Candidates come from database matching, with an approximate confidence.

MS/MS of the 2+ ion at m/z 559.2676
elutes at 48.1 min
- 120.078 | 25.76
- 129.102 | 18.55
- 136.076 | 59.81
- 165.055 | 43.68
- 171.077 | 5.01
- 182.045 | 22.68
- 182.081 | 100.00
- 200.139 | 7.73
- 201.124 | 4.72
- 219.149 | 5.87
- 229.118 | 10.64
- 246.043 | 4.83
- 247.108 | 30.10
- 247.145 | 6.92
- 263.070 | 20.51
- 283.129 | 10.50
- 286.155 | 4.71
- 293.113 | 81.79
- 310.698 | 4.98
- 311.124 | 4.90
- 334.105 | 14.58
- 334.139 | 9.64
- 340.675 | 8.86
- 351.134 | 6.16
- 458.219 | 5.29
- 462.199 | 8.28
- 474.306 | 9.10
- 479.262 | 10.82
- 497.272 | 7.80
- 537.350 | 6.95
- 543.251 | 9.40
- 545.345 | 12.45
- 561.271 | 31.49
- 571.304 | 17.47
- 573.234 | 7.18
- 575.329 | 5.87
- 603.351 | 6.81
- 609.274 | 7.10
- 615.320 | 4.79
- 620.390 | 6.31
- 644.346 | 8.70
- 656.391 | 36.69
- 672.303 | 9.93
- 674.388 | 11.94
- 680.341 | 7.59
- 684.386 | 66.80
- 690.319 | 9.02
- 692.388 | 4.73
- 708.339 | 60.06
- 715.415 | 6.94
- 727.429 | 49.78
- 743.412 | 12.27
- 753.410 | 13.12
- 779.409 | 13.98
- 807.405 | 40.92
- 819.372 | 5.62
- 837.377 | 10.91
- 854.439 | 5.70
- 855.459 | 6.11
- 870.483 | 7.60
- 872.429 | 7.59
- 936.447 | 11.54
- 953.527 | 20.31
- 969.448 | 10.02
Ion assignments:
182.081,y1 +Y
311.124,y2 +E
855.459,y7
263.070,b2 +DM[+15.9949]
334.105,b3 +A
462.199,b4 +K
561.271,b5 +V
708.339,b6 +F
807.405,b7 +V
936.447,b8 +E
293.113,y2-H2O
497.272,b5-CH4SO
690.319,b6-H2O
743.412,b7-CH4SO
680.341,a6
779.409,a7
200.139,AK internal
201.124,VE-CO internal
219.149,VF-CO internal
229.118,VE internal
247.145,VF internal
474.306,KVFV internal
120.078,immonium F
136.076,immonium Y
Putative IDs:
- DM[+15.9949]AKVFVEY: 99%
Chemical formula: C51H76N10O16S | Monoisotopic mass: 1116.5161 Da | Mass error: +4.0 ppm | Intensity explained: 51% | Bond coverage: 7 of 8 | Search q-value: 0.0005 | From protein: Ubiquitin conjugation factor E4 A (UBE4A, Q14139) | Protein positions: 305-313 | Organism: Homo sapiens | Measured neutral mass: 1116.521 Da | Order not shown by the fragments: D1-M2

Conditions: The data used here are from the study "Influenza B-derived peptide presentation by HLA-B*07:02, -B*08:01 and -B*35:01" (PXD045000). This one is from Homo sapiens. The peptides were not produced by a protease digestion step. Mass spectrometer: Q Exactive.